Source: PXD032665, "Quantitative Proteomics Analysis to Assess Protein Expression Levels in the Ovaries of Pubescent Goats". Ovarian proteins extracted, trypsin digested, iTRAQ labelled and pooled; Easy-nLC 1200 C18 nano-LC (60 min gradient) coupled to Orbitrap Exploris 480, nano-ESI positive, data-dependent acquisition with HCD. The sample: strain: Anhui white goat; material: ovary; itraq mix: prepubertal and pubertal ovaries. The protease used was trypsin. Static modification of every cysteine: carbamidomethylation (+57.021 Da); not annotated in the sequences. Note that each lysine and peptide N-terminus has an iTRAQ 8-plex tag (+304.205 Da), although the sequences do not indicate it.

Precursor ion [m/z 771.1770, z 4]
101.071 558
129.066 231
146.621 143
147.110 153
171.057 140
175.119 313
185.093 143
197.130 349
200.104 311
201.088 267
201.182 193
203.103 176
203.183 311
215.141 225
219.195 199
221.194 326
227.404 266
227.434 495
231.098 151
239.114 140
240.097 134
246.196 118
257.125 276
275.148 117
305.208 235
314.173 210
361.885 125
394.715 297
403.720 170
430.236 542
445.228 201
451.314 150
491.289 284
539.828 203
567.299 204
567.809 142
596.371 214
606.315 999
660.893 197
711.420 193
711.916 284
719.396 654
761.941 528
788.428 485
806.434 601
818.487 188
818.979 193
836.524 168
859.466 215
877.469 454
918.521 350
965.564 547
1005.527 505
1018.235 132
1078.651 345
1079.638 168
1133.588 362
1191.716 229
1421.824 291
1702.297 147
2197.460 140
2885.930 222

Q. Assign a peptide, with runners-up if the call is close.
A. WDLSAQQIAELTTELIEQTKR [firm]

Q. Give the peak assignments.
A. [(101.071, "immonium Q"), (175.119, "y1"), (185.093, "int(TT-H2O)"), (197.130, "int(LT-H2O)"), (200.104, "int(AQ)"), (201.088, "int(AE)"), (203.103, "int(TT)"), (215.141, "int(LT)"), (231.098, "int(TE)"), (257.125, "int(QQ)"), (445.228, "int(ELTT)"), (491.289, "b1"), (539.828, "y6^2"), (596.371, "y7^2"), (606.315, "b2"), (660.893, "y8^2"), (711.420, "y9^2"), (711.916, "y9^2+i"), (719.396, "b3"), (761.941, "y10^2"), (788.428, "y18^3"), (806.434, "b4"), (818.487, "y11^2"), (836.524, "y4"), (859.466, "b5-H2O"), (877.469, "b5"), (918.521, "y13^2"), (965.564, "y5"), (1005.527, "b6"), (1078.651, "y6"), (1133.588, "b7"), (1191.716, "y7"), (1421.824, "y9")]

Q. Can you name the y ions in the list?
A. y1, y4, y5, y6, y7, y8, y9, y10, y11, y13 and y18.

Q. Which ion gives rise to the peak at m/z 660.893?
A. What appears at m/z 660.893 is y8^2, namely the last 8 residues (ELIEQTKR), charge 2+.

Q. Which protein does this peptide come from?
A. Thimet oligopeptidase (A0A8C2SJY9), residues 26 to 46 (not unique: other genes encoding it, 5).

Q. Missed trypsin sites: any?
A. Cleavage did not occur after K20; the total is 1.